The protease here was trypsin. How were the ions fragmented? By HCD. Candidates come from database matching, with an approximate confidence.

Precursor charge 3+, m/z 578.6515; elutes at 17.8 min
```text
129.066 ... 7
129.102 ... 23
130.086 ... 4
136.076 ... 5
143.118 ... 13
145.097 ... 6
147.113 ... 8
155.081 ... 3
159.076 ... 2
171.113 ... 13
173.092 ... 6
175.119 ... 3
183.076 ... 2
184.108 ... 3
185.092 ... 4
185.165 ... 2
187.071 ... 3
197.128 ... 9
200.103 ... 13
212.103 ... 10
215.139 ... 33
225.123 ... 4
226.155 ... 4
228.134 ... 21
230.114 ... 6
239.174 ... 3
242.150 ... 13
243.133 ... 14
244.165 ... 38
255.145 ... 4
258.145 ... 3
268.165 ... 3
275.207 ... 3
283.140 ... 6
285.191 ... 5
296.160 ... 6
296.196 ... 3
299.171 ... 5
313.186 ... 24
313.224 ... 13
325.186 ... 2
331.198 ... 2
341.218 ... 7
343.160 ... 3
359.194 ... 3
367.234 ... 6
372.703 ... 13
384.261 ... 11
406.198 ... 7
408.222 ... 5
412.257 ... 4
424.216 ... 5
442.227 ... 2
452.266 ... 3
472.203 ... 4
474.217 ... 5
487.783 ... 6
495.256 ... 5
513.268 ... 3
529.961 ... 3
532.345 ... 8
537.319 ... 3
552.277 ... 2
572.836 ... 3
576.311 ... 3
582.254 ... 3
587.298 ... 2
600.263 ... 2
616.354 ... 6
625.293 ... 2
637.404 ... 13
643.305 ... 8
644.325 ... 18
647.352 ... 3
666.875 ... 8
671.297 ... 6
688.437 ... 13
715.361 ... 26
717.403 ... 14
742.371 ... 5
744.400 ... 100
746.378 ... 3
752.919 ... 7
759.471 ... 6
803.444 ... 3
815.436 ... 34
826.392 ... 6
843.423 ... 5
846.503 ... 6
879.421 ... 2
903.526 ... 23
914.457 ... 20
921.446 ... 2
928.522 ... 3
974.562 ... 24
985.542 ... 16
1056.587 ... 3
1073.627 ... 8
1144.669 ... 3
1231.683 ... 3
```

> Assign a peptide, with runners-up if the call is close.
GATATTSAVAGSAGVGSLKK
Certainty: high
Alternative assignments: -

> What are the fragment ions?
147.113: y1, 275.207: y2, 532.345: y5, 688.437: y7, 759.471: y8, 846.503: y9, 903.526: y10, 452.266: y10(2+), 974.562: y11, 487.783: y11(2+), 1073.627: y12, 537.319: y12(2+), 1144.669: y13, 572.836: y13(2+), 616.354: y14(2+), 666.875: y15(2+), 717.403: y16(2+), 752.919: y17(2+), 803.444: y18(2+), 129.066: b2, 230.114: b3, 129.102: y1-H2O, 130.086: y1-NH3, 744.400: y17-NH3(2+), 212.103: b3-H2O, 283.140: b4-H2O, 643.305: b8-H2O, 742.371: b9-H2O, 228.134: int VAG, 242.150: int AVA, 258.145: int SAV, 299.171: int AVAG, 359.194: int TSAV

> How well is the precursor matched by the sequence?
The m/z calculates to 578.6513, so the error is +0.4 ppm.

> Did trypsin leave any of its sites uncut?
Cleavage was missed after K19, for a total of 1.